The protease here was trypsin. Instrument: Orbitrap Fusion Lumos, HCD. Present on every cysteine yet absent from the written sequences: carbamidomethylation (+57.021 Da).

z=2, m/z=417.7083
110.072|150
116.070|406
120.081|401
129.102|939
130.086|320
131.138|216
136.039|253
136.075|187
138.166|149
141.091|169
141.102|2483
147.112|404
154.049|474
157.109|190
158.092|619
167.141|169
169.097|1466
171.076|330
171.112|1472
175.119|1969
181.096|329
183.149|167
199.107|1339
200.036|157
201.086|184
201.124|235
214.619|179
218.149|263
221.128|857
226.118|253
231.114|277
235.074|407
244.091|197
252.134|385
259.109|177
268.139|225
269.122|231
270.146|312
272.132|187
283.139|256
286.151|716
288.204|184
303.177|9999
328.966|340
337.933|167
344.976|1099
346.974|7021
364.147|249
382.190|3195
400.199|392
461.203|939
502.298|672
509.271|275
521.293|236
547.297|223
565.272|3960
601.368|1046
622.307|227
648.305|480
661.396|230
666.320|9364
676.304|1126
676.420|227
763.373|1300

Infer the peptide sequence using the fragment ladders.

The precursor m/z of 417.7083 at charge 2+ translates to a neutral mass of 833.402 Da.

y-ion series, C-terminus onward, starting at 19.018 (water plus a proton):
y1 175.119: +156.101 = R
y2 303.177: +128.058 = Q
y4 565.272: +262.095 = possibly D + F, or M + M
y5 666.320: +101.048 = T
y6 763.373: +97.053 = P
From the end of the y ladder to the whole peptide (MH+): 71.04 = A

Reading from the N-terminal end, the b series starts at a proton (1.007):
b2 169.097: +168.090 = possibly A + P
b3 270.146: +101.049 = T

Reading, N- to C-terminus: APT(262.095 Da)QR (unresolved stretches are given as masses).

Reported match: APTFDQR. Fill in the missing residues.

FD accounts for the 262.095 gap (calc. 262.095).
The peptide's calculated mass is 833.403 Da.

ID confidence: 98%
Peaks accounted for: 120.081 is Imm-F, 141.102 is a2, 157.109 is y1-H2O, 158.092 is y1-NH3, 169.097 is b2, 171.112 is internal PT-CO, 175.119 is y1, 181.096 is internal PT-H2O, 199.107 is internal PT, 244.091 is internal DQ, 252.134 is b3-H2O, 270.146 is b3, 283.139 is y4++, 286.151 is y2-NH3, 303.177 is y2, 364.147 is internal TFD, 382.190 is y6++, 461.203 is internal PTFD, 565.272 is y4, 648.305 is y5-H2O, 666.320 is y5, 763.373 is y6